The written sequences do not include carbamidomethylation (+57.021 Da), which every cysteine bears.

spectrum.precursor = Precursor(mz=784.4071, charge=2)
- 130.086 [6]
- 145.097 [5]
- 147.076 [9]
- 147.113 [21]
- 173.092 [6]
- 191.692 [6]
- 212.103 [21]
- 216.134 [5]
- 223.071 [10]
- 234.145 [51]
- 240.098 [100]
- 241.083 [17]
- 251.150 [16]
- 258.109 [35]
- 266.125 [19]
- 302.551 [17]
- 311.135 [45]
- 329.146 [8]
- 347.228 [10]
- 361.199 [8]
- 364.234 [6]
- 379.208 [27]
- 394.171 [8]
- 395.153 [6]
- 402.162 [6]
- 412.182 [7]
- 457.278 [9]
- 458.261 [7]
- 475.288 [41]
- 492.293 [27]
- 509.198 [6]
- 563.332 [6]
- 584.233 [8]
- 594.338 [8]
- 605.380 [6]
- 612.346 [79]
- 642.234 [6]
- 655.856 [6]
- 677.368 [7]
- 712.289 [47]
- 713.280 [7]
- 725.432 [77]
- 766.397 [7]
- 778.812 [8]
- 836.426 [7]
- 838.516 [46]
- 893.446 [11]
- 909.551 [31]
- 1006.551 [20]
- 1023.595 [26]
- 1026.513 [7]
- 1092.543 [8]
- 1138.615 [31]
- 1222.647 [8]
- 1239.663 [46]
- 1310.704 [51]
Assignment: EQATDNAILHQISK [very high]
Modifications: none; Mass error: -0.3 ppm; Share of listed intensity explained: 84%; Bond coverage: 12 of 13; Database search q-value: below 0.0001; Protein: peptidylprolyl isomerase (KK1_014923, A0A151SXG8); Position in protein: 394-407; Taxon: Cajanus cajan
What each peak is: b2-H2O (240.098), y5 (612.346), y6 (725.432), y2 (234.145), y12 (1310.704), b7-H2O (712.289), y11 (1239.663), y7 (838.516), b3-H2O (311.135), y4 (475.288), b2 (258.109), y10 (1138.615), y8 (909.551), int LHQ (379.208), int ILHQ (492.293), y9 (1023.595), y1 (147.113), int HQ (266.125), b2-NH3 (241.083), int LH (251.150), y3 (347.228), y4-H2O (457.278), y11-NH3 (1222.647), y5-H2O (594.338), b3 (329.146), b7-NH3 (713.280), b4-H2O (412.182), y4-NH3 (458.261), y12 2+ (655.856), int ILH (364.234), y1-NH3 (130.086), int ATDN (402.162), b6-NH3 (642.234), int AT (173.092), y2-H2O (216.134), int AT-CO (145.097)

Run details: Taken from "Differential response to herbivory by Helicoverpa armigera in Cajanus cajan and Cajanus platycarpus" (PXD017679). Origin (species): Cajanus cajan. Experimental condition: material: leaf. enzyme=trypsin. The instrument used was Q Exactive HF.